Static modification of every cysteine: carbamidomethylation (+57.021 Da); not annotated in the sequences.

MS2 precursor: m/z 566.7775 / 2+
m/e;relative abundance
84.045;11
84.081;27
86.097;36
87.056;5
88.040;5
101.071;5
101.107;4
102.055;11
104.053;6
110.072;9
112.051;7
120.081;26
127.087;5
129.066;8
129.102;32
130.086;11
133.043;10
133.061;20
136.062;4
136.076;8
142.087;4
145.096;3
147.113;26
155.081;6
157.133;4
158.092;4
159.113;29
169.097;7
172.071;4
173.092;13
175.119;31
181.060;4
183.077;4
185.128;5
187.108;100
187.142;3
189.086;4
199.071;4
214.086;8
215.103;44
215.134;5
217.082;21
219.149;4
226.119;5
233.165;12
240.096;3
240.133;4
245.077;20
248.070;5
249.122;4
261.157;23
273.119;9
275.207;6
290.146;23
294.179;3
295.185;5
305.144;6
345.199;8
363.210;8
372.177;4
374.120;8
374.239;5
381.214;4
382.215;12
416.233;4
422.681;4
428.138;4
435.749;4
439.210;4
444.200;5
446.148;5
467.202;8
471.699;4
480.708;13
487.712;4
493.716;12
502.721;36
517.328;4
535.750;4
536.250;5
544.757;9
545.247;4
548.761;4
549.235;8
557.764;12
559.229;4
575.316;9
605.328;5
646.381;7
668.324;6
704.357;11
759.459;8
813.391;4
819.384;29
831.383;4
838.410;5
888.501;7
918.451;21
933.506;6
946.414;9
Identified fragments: 147.11 y1 +K; 261.16 y2 +N; 374.24 y3 +I; 575.32 y5 +SN; 704.36 y6 +E; 819.38 y7 +D; 918.45 y8 +V; 215.10 b2 +DV; 129.10 y1-H2O; 130.09 y1-NH3; 88.04 a1; 187.11 a2; 84.05 imm. E-H2O; 84.08 imm. K-NH3; 86.10 imm. L/I; 87.06 imm. N; 101.11 imm. K; 102.06 imm. E
Suggested sequence: DVVDESNINK
Confidence: high
Mods: none; Elemental formula: C46H77N13O20; Monoisotopic mass: 1131.5408 Da; Mass error: -0.3 ppm; Share of listed intensity explained: 39%; Cleavages seen: 7 of 9; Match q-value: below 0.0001; Protein match: Neurofibromin (Nf1, Q04690); Position in protein: 287-296; Residues whose order the peaks leave open: D1-V2, S6-N7

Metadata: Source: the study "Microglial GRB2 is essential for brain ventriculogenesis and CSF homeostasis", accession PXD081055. Sample organism: Mus musculus. Recorded for this sample: material: whole brain; genotype: wild type (Grb2 fl/fl control). Proteins were digested with trypsin. These are HCD spectra acquired on Q Exactive Plus.